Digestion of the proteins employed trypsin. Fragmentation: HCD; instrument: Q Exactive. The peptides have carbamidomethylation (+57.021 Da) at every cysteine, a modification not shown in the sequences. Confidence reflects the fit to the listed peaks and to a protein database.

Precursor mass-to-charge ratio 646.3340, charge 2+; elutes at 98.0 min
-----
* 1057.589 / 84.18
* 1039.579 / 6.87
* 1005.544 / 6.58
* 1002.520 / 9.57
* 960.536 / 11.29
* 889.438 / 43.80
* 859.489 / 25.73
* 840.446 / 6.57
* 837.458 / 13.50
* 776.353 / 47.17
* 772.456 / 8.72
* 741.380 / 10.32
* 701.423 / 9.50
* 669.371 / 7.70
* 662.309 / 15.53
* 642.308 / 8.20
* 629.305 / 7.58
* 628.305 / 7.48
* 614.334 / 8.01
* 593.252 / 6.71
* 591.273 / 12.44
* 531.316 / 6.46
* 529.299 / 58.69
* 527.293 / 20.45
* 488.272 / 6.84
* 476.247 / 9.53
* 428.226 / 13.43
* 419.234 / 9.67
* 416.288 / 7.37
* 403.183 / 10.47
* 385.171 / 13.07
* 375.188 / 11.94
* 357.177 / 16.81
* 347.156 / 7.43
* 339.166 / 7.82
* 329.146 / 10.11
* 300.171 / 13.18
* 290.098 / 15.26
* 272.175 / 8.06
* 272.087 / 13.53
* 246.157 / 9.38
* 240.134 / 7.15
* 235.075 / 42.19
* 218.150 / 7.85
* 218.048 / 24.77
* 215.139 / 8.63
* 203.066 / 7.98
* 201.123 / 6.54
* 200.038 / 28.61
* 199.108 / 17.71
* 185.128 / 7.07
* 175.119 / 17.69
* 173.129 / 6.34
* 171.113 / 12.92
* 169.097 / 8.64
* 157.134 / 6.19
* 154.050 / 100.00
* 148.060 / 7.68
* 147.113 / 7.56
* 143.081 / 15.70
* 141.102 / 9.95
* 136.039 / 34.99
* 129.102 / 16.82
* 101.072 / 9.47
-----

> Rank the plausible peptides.
1) SM[Oxidation]PTSAAVDVVAK | near certain, 99%

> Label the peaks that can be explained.
129.102 -> y1-H2O, 147.113 -> y1, 201.123 -> y2-NH3, 218.150 -> y2, 235.075 -> b2, 357.177 -> int PTSA, 416.288 -> y4, 529.299 -> y11++, 531.316 -> y5, 614.334 -> prec-CH4SO++, 701.423 -> y7, 772.456 -> y8, 859.489 -> y9, 960.536 -> y10, 1039.579 -> y11-H2O, 1057.589 -> y11